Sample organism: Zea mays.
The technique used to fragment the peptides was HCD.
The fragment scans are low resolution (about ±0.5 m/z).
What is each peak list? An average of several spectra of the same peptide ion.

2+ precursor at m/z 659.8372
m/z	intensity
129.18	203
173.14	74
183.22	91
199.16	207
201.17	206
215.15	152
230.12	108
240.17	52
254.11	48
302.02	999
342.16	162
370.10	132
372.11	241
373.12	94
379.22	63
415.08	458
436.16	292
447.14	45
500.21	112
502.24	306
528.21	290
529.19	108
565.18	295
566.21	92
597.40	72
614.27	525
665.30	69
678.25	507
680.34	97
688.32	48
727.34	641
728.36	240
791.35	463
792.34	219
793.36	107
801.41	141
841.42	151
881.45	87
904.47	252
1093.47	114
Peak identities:
302.02 b3
678.25 y6
791.35 y7
415.08 b4
565.18 y5
436.16 y4
528.21 b5
904.47 y8
792.34 y7 iso1
215.15 y2-NH3
500.21 a5
529.19 b5 iso1
566.21 y5 iso1
379.22 y3
Hits:
1. DADLLILEGM[Oxidation]GR: firm, 99%
PTMs: oxidation on M10
Molecular formula: C55H95N15O20S
Calculated monoisotopic mass: 1317.6599 Da
Cleavages seen: 7 of 11